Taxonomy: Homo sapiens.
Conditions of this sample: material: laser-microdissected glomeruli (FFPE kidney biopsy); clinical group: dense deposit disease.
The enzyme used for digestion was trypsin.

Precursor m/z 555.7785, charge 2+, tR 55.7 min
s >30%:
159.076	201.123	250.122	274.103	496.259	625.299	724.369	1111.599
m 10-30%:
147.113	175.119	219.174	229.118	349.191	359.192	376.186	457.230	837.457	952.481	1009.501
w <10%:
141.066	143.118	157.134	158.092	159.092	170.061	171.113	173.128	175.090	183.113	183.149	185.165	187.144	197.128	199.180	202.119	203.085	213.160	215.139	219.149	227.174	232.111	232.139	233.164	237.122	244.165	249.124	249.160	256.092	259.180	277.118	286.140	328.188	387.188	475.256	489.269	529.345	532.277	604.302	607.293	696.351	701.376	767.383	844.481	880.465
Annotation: 147.11 is y_1 +K; 250.12 is y_2 +C; 349.19 is y_3 +V; 496.26 is y_4 +F; 625.30 is y_5 +E; 724.37 is y_6 +V; 837.46 is y_7 +I; 952.48 is y_8 +D; 1009.50 is y_9 +G; 159.08 is b_2 +TG; 274.10 is b_3 +D; 387.19 is b_4 +I; 232.11 is y_2-H2O; 607.29 is y_5-H2O; 141.07 is b_2-H2O; 256.09 is b_3-H2O; 359.19 is a_4; 175.09 is internal-VC-CO; 185.17 is internal-IV-CO; 201.12 is internal-DI-CO; 203.09 is internal-VC; 213.16 is internal-IV; 229.12 is internal-DI; 249.12 is internal-EF-CO; 277.12 is internal-EF; 286.14 is internal-GDI; 328.19 is internal-DIV; 376.19 is internal-VEF; 457.23 is internal-DIVE; 475.26 is internal-VEFV; 489.27 is internal-IVEF
Likeliest peptide: TGDIVEFVCK (confidence 0.99)
Molecular formula: C49H79N11O16S | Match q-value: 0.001 | Protein: Complement factor H-related protein 2 (CFHR2, P36980) | Residues: 233-242 | Species: Homo sapiens | Measured neutral mass: 1109.542 Da